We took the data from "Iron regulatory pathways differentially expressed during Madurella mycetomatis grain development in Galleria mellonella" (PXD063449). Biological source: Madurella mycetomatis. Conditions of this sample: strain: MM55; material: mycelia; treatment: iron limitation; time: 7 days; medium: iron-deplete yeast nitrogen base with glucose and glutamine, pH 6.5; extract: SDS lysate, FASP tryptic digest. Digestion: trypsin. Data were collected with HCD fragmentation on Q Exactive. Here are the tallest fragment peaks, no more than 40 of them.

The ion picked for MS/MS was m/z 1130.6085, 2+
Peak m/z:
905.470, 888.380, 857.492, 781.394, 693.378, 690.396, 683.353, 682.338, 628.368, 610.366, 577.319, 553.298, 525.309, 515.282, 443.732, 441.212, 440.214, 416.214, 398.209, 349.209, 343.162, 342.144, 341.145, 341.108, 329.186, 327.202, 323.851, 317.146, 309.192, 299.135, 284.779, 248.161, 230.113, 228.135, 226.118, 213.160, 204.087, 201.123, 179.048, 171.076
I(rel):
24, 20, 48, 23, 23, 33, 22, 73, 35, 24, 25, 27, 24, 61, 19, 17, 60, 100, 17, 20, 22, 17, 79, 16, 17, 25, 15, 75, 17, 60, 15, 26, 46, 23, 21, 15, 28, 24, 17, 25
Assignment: STQVVLLSATMPQDVLEVTTK (prob. 90%)
Formula: C98H170N24O34S | Theoretical neutral mass: 2259.2032 Da | Share of listed intensity explained: 56% | Bond coverage: 7 of 20 | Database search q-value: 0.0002 | Observed mass: 2259.202 Da | Order taken from the database: S1-Q3, L7-L16, E17-V18, T20-K21
Interpreted peaks: 248.16 = y2 +TK | 349.21 = y3 +T | 577.32 = y5 +EV | 317.15 = b3 +STQ | 416.21 = b4 +V | 515.28 = b5 +V | 628.37 = b6 +L | 171.08 = b2-H2O | 299.14 = b3-H2O | 327.20 = int(QVV) | 341.15 = int(PQD) | 343.16 = int(QDV) | 440.21 = int(PQDV) | 553.30 = int(PQDVL) | 682.34 = int(PQDVLE)